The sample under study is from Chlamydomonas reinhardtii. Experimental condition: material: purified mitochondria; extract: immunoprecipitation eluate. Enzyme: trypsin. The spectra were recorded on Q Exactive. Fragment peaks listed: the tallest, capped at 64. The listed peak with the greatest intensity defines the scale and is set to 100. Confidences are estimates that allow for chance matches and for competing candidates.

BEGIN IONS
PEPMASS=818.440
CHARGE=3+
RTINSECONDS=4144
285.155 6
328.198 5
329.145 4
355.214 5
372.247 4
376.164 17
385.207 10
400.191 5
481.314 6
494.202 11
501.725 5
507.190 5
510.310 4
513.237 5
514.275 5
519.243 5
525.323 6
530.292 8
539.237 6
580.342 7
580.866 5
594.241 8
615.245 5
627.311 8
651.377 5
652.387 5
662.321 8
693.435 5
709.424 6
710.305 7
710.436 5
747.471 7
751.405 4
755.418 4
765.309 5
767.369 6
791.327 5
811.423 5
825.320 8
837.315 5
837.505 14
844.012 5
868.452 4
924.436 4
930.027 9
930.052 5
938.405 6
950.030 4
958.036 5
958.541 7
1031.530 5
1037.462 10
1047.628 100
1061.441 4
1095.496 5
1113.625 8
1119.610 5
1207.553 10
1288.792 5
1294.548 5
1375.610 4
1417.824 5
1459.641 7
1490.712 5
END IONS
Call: NNFYGGN[Deamidated]GIVGAQIPLGAGIALAHK (confidence 0.70)
Measured neutral mass: 2452.298 Da
Identified fragments:
355.214: y3
709.424: y7
837.505: y9
1047.628: y11
580.866: y12²⁺
1288.792: y13
958.036: y21²⁺
376.164: b3
539.237: b4
825.320: b8
938.405: b9
1037.462: b10
385.207: int(N[Deamidated]GIV)
958.541: y21²⁺+i